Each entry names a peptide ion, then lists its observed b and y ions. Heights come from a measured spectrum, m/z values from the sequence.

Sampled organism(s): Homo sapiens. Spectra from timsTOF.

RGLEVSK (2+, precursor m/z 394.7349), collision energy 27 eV
[234.145]=12 y_2+, [327.214]=15 b_3+, [333.213]=11 y_3+, [456.257]=100 b_4+, [555.325]=42 b_5+
[575.340]=10 y_5+, [632.361]=11 y_6+, [642.357]=36 b_6+

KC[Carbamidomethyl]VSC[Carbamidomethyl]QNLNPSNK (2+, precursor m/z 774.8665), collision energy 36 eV
[445.241]=100 y_4+, [475.233]=64 b_4+, [877.365]=34 b_7+, [990.450]=48 b_8+, [1074.500]=88 y_9+
[1104.492]=86 b_9+

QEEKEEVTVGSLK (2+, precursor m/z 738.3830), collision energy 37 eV
[258.108]=30 b_2+, [260.197]=35 y_2+, [347.229]=26 y_3+, [387.151]=36 b_3+, [404.250]=100 y_4+
[503.319]=26 y_5+, [515.246]=20 b_4+, [604.366]=43 y_6+, [644.289]=38 b_5+, [703.435]=21 y_7+
[773.331]=43 b_6+, [832.477]=59 y_8+, [872.400]=25 b_7+, [961.520]=68 y_9+, [973.447]=25 b_8+
[1089.615]=56 y_10+, [1129.537]=18 b_10+, [1216.569]=34 b_11+, [1218.658]=30 y_11+, [1347.700]=18 y_12+

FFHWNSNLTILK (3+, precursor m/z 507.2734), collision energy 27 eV
[260.197]=40 y_2+, [373.281]=38 y_3+, [474.329]=54 y_4+, [587.413]=46 y_5+, [686.872]=100 y_11++
[701.456]=66 y_6+, [819.357]=66 b_6+, [933.400]=62 b_7+, [1088.610]=23 y_9+

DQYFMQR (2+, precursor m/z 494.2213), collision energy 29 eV
[244.093]=38 b_2+, [303.178]=41 y_2+, [407.156]=34 b_3+, [434.218]=89 y_3+, [554.225]=37 b_4+
[581.286]=92 y_4+, [744.350]=100 y_5+

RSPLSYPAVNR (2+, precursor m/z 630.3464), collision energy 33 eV
[459.267]=67 y_4+, [541.309]=100 b_5+, [556.320]=29 y_5+, [704.373]=99 b_6+, [719.383]=26 y_6+
[806.416]=40 y_7+, [919.500]=45 y_8+, [971.531]=42 b_9+, [1016.552]=44 y_9+, [1085.574]=38 b_10+
[1103.584]=23 y_10+